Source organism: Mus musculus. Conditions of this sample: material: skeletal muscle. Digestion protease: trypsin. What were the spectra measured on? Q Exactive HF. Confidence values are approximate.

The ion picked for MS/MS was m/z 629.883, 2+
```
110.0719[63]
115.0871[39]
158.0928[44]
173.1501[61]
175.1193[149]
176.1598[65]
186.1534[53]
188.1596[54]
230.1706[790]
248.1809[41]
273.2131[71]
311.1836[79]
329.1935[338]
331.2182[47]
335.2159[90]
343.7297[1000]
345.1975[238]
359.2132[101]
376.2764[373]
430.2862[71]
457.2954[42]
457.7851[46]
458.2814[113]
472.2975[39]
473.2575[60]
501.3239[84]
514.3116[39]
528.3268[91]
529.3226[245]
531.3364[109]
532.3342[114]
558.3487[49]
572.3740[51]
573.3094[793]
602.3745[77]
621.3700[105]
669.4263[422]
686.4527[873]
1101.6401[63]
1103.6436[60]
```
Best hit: [TMT6plex]-DLDPGRK[TMT6plex]
Match confidence: 60%
Runners-up: n/a
Neutral mass: 1257.751 Da
Annotated peaks: 230.1706 = cleaved tag; 311.1836 = PGR internal; 335.2159 = y4-NH3(2+); 343.7297 = y4(2+); 345.1975 = b1; 376.2764 = y1; 430.2862 = a2; 457.7851 = y6(2+); 458.2814 = b2; 572.3740 = y3-NH3; 573.3094 = b3; 621.3700 = parent-NH3(2+); 669.4263 = y4-NH3; 686.4527 = y4